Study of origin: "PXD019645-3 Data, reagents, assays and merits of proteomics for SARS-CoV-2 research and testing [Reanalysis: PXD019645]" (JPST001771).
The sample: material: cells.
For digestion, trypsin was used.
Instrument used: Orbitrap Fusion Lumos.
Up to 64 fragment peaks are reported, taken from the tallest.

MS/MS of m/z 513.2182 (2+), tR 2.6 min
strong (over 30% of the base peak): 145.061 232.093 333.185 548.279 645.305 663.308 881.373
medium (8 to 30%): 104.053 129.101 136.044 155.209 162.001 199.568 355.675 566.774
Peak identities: y_3 +SAR 333.185 | y_5 +NT 548.279 | y_6 +D 663.308 | y_8 +SM 881.373 | b_2 +SG 145.061 | b_3 +S 232.093 | y_6-H2O 645.305 | imm. M 104.053
Sequence: SGSMDNTSAR (confident, 98%)
Mods: none; Monoisotopic mass: 1024.4244 Da; Measured neutral mass: 1024.422 Da; Stretches of unproven order: S1-G2, N6-T7, S8-R10